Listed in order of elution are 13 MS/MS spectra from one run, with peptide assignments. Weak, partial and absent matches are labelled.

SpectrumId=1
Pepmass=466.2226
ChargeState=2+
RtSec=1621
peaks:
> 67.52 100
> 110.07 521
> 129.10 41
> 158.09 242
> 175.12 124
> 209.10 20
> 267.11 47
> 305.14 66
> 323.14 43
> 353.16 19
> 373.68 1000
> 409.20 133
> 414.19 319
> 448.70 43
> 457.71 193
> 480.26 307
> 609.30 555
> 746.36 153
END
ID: NAHEAYAR [95%]
Explained peaks:
imm(H) 110.07
a2 158.09
y1 175.12
int(AH) 209.10
int(HE) 267.11
b3-18 305.14
b3 323.14
y6(2+) 373.68
y7(2+) 409.20
precursor-17(2+) 457.71
y4 480.26
y5 609.30
y6 746.36

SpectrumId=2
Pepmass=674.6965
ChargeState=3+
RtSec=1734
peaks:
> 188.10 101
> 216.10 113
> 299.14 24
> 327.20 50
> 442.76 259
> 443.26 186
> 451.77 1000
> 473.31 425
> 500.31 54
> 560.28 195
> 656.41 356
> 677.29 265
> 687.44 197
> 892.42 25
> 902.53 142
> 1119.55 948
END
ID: unassigned

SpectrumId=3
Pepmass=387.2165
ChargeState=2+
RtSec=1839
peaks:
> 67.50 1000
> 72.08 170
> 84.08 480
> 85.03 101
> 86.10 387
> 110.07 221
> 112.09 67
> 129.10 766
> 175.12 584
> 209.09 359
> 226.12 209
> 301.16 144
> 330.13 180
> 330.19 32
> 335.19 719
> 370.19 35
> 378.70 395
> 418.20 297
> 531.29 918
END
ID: not identified

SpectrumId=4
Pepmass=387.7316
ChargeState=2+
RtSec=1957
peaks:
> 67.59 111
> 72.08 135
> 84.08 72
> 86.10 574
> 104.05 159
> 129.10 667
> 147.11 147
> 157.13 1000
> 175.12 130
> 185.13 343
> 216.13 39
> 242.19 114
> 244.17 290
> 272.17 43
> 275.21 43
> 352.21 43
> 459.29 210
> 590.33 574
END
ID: ALMSKPK [95%]
Explained peaks:
imm(K-17) 84.08
imm(L/I) 86.10
imm(M) 104.05
y1-18 129.10
y1 147.11
a2 157.13
b2 185.13
int(SK) 216.13
y2 244.17
y6(2+) 352.21
y4 459.29
y5 590.33

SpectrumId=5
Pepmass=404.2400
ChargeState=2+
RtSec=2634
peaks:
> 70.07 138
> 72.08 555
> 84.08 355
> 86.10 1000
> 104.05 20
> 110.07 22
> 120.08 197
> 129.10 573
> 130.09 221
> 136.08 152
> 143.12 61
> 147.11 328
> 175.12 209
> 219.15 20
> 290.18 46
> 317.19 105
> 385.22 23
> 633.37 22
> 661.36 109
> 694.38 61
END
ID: no confident match

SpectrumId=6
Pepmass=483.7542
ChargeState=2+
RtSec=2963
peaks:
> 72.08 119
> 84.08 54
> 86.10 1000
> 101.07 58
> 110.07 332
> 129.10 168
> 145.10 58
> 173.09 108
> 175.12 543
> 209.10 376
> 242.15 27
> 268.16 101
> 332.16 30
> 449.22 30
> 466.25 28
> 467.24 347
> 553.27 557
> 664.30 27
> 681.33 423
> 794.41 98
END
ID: ATIQGAYSR [85%]
Explained peaks:
imm(L/I) 86.10
imm(Q) 101.07
a2 145.10
b2 173.09
y1 175.12
int(IQ) 242.15
b3-18 268.16
y6-18(2+) 332.16
y5 553.27
y6-17 664.30
y6 681.33
y7 794.41

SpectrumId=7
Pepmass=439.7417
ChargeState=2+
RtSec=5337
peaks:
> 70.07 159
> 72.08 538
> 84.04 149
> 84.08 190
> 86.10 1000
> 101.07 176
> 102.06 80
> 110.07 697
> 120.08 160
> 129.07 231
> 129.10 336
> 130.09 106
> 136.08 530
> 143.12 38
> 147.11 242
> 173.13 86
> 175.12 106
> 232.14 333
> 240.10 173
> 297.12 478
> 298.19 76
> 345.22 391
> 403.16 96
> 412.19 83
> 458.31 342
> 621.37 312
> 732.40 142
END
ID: EQYLLGR [95%]
Explained peaks:
imm(E-18) 84.04
imm(L/I) 86.10
imm(Q) 101.07
a1 102.06
imm(Y) 136.08
y1 175.12
y2 232.14
b2-18 240.10
y3 345.22
b3-18 403.16
y4 458.31
y5 621.37
y6-17 732.40

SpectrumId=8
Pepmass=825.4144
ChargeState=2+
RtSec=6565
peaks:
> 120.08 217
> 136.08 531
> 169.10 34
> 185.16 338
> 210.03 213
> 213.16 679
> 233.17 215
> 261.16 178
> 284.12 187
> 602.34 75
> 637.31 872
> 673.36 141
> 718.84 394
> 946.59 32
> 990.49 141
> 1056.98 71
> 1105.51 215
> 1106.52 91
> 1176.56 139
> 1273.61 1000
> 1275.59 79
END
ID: unidentified

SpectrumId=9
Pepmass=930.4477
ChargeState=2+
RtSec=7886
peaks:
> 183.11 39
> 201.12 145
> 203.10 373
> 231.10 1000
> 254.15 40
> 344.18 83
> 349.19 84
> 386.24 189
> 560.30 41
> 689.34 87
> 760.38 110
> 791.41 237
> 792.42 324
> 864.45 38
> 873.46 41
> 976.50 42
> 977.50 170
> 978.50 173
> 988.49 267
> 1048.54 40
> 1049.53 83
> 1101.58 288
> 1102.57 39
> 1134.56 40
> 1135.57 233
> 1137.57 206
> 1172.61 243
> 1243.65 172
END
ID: no confident match

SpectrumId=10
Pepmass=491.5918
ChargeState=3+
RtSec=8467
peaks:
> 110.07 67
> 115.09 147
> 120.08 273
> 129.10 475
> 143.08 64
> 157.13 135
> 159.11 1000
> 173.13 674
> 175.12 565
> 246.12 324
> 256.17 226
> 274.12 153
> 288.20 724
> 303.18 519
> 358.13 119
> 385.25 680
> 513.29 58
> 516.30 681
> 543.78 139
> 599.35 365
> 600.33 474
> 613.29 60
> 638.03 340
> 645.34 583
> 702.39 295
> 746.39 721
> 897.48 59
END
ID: AALAGNDLTEMPIR picked at isotope +1 [90%]
Explained peaks:
a2 115.09
b2 143.08
y1 175.12
b3 256.17
y2 288.20
int(AGND) 358.13
y3 385.25
y4 516.30
b7 613.29
y5 645.34
y6 746.39

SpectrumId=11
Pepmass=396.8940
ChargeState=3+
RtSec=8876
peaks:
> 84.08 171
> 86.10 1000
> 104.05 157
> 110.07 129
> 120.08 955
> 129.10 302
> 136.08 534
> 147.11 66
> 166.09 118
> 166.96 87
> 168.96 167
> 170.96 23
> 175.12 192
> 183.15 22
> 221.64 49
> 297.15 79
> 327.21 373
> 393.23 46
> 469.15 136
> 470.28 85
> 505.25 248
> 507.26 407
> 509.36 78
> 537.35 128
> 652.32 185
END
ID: RGLPIFGIC[Carbamidomethyl]R [85%]
Explained peaks:
imm(L/I) 86.10
imm(F) 120.08
y1 175.12
b3 327.21
y4 505.25
a5 509.36
b5 537.35
y5 652.32

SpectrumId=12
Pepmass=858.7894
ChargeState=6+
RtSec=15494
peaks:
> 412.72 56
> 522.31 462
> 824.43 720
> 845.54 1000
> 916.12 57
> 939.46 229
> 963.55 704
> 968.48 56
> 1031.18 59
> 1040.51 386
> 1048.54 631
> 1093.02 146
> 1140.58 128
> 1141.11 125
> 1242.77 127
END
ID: unknown

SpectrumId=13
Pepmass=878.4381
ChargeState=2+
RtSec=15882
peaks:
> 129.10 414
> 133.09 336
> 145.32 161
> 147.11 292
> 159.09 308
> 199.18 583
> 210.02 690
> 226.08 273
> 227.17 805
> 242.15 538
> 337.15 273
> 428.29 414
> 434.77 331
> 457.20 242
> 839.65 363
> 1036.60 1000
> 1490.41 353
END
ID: unidentified

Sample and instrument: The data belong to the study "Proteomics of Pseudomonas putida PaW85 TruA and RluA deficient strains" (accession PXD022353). This sample is of Pseudomonas putida KT2440 origin. The sample: strain: PaW85 (KT2440 isogenic); material: whole cells; genotype: wild type; medium: M9 glucose + casamino acids; time: mid-log phase. Cleaved with trypsin. Source instrument: LTQ Orbitrap XL.